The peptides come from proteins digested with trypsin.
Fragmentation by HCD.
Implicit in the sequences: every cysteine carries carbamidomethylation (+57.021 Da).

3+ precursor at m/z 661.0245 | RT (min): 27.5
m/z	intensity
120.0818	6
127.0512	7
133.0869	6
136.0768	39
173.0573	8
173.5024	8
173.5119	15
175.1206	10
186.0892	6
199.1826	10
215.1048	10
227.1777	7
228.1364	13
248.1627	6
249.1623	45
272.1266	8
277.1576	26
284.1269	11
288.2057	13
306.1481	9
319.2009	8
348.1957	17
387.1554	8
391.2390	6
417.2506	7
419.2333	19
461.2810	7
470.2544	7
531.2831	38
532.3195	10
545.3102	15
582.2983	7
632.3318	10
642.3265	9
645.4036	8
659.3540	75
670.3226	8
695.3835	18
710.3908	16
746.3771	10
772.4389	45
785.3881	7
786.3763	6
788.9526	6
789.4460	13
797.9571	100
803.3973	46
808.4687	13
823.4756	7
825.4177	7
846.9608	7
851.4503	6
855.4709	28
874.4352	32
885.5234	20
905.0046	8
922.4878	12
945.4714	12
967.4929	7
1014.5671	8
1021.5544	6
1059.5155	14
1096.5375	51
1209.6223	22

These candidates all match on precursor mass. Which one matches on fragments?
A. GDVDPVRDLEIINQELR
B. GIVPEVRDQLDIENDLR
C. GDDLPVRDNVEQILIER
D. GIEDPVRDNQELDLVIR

GDVDPVRDLEIINQELR (A). The b and y ions that match come to 17 for A, 3 for B, 4 for C and 2 for D.

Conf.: 99%
Fragment ions: {"173.06": "b2", "175.12": "y1", "199.18": "int. II-CO", "215.10": "int. DV", "227.18": "int. II", "228.14": "int. IN", "272.13": "b3", "288.21": "y2", "387.16": "b4", "417.25": "y3", "545.31": "y4", "642.33": "y5-NH3", "659.35": "y5", "710.39": "int. PVRDLE", "772.44": "y6", "788.95": "y13-H2O++", "789.45": "y13-NH3++", "797.96": "y13++", "846.96": "y14-NH3++", "855.47": "y14++", "885.52": "y7", "905.00": "y15++", "967.49": "b9", "1014.57": "y8", "1096.54": "b10", "1209.62": "b11"}